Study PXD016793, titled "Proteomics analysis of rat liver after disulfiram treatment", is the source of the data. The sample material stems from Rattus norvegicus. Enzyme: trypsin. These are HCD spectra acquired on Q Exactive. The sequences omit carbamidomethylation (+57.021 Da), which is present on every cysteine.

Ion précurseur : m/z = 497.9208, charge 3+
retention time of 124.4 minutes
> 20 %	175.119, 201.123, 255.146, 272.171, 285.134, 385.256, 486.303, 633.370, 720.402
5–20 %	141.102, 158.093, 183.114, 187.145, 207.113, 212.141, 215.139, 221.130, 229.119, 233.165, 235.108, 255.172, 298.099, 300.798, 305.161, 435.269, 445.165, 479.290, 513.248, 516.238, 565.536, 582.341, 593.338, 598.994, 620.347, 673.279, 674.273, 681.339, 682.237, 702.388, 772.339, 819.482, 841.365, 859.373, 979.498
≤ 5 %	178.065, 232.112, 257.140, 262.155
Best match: DLFHCVSFTIPR
Match confidence: 75%
Alternatives: DLFHCVSFTLPR - 25%
I/L variants: identical fragment masses.
Measured neutral mass: 1490.741 Da
Ion assignments for the first candidate: 158.093 y1-NH3; 175.119 y1; 187.145 internal TI-CO; 201.123 a2; 207.113 internal SF-CO; 215.139 internal TI; 229.119 b2; 235.108 internal SF; 255.146 y2-NH3; 257.140 internal FH-CO; 272.171 y2; 285.134 internal FH; 298.099 internal HC; 385.256 y3; 445.165 internal FHC; 486.303 y4; 513.248 b4; 633.370 y5; 673.279 b5; 702.388 y6-H2O; 720.402 y6; 772.339 b6; 819.482 y7; 841.365 b7-H2O; 859.373 b7; 979.498 y8